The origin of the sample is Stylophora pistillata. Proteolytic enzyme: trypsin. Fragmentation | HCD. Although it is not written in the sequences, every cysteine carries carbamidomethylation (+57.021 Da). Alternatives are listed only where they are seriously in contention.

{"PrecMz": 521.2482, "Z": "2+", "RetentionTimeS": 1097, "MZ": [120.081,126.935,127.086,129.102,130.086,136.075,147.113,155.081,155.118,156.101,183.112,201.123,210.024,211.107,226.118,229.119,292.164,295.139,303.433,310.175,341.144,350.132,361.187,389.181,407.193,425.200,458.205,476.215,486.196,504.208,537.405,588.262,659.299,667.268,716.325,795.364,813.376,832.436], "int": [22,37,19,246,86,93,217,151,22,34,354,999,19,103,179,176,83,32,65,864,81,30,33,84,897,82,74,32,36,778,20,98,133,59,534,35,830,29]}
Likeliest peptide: EVPGAYDYK
Match confidence: near certain, 99%
Alternative assignments: none
Formula: C48H68N10O16 | Monoisotopic mass: 1040.4815 Da | Share of listed intensity explained: 88% | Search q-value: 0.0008 | Measured neutral mass: 1040.482 Da | Order not fixed by the main ion series: E1-V2
Peak assignments: 147.11 = y1 | 310.18 = y2 | 425.20 = y3 | 588.26 = y4 | 659.30 = y5 | 716.33 = y6 | 813.38 = y7 | 407.19 = y7^2 | 229.12 = b2 | 129.10 = y1-H2O | 130.09 = y1-NH3 | 292.16 = y2-H2O | 795.36 = y7-H2O | 211.11 = b2-H2O | 201.12 = a2 | 127.09 = PG-CO internal | 155.08 = PG internal | 226.12 = PGA internal | 350.13 = AYD internal | 389.18 = PGAY internal | 504.21 = PGAYD internal | 667.27 = PGAYDY internal | 136.08 = Y immonium